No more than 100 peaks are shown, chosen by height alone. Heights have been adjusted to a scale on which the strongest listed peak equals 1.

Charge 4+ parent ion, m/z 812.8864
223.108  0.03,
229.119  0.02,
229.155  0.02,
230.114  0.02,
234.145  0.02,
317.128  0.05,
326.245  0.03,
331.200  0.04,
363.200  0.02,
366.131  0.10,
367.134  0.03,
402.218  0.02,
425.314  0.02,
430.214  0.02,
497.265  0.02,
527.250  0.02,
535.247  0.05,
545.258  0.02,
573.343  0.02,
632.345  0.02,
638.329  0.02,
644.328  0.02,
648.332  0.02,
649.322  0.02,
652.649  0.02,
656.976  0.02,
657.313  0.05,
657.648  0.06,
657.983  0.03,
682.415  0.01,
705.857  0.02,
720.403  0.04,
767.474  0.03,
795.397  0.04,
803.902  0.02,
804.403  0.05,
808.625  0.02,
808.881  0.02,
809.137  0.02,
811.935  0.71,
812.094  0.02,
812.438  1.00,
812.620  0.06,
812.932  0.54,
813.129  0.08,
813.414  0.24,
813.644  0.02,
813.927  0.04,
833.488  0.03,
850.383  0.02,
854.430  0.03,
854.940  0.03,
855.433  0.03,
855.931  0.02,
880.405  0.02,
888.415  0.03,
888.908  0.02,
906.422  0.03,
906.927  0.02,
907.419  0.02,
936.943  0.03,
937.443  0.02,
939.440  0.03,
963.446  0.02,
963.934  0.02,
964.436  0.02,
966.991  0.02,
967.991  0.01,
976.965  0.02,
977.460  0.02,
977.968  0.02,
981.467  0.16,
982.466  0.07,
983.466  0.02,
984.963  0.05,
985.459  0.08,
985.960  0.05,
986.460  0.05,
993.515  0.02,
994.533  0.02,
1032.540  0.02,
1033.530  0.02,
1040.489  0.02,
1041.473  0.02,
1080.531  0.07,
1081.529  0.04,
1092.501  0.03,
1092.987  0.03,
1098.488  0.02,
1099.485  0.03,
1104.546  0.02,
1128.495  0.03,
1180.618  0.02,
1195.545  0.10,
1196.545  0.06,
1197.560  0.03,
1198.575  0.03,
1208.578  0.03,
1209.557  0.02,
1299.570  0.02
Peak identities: 234.15 = y2, 331.20 = y3, 573.34 = y5, 720.40 = y6, 833.49 = y7, 993.52 = y8, 497.27 = y8++, 1299.57 = b10, 906.42 = b14++, 963.93 = b15++, 1092.99 = b19++, 1128.50 = b20++, 1104.55 = y10-NH3, 808.63 = precursor-NH3++++, 808.88 = precursor-NH3++++ M+1, 809.14 = precursor-NH3++++ M+2, 906.93 = b14++ M+1, 964.44 = b15++ M+1
Ranking:
1. KFTQC(cam)NVEEYHDFLN(deam)SGGGAC(cam)LFNKPSK (confidence 0.65)
2. KFTQC(cam)NVEEYHDFLNSGGGAC(cam)LFNKPSK at M+1 (confidence 0.15)
3. another sequence or form (confidence 0.20)
The 1 Da shift has two readings: isotope or deamidation.
Neutral mass: 3247.516 Da

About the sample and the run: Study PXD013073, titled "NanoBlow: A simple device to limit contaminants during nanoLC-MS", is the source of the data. Taxonomy: Mus musculus. The sample: material: brain tryptic digest; dose: 100 ng peptide injected. Protein cleavage by trypsin. Fragment spectra were generated by HCD and measured on Q Exactive.